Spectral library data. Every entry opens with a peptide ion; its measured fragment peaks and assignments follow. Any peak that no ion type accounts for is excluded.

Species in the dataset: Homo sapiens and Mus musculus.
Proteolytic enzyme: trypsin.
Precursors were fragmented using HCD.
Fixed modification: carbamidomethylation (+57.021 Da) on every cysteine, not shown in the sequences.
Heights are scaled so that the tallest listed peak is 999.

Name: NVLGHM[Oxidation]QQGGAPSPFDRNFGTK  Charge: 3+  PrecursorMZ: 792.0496
(186.124,999) "a2+"
(1081.529,825) "y9+"
(633.316,654) "y11++"
(214.118,628) "b2+"
(1265.625,623) "y11+"
(770.718,502) "precursor-CH4SO+++"
(541.274,439) "y9++"
(1024.475,413) "y19++"
(1081.025,399) "y20++"
(1109.512,375) "b11+"
(992.479,319) "y19-CH4SO++"
(721.015,293) "y20+++"
(786.377,241) "precursor-NH3+++"
(895.438,213) "y17-CH4SO++"
(147.112,203) "y1+"
(1168.568,181) "y10+"
(110.071,173) "imm(H)"
(995.963,171) "y18++"
(927.436,169) "y17++"
(129.102,161) "y1-H2O+"
(1045.509,156) "b11-CH4SO+"
(683.322,146) "y19+++"
(896.416,144) "b17-NH3++"
(845.401,138) "y16-NH3++"
(1450.708,133) "y14+"
(1064.507,127) "y9-NH3+"
(327.202,122) "b3+"
(361.702,118) "y6++"
(853.918,118) "y16++"
(725.853,118) "y14++"
(963.956,110) "y18-CH4SO++"
(157.097,110) "int(PS-CO)"
(1038.471,109) "b10+"
(789.893,106) "y15++"
(722.404,104) "y6+"
(169.097,104) "int(AP)"
(521.279,102) "b5+"
(984.473,98) "y8+"
(185.091,91) "int(PS)"
(786.041,91) "precursor-H2O+++"
(1092.497,86) "b11-NH3+"
(669.334,82) "y12++ 13C"
(305.180,80) "y3+"
(130.086,80) "y1-NH3+"
(668.832,78) "y12++"
(1072.504,72) "y20-NH3++"
(519.741,71) "b10++"
(511.228,70) "b10-NH3++"
(1015.959,70) "y19-NH3++"
(924.424,70) "b8+"
Assignment confidence: confident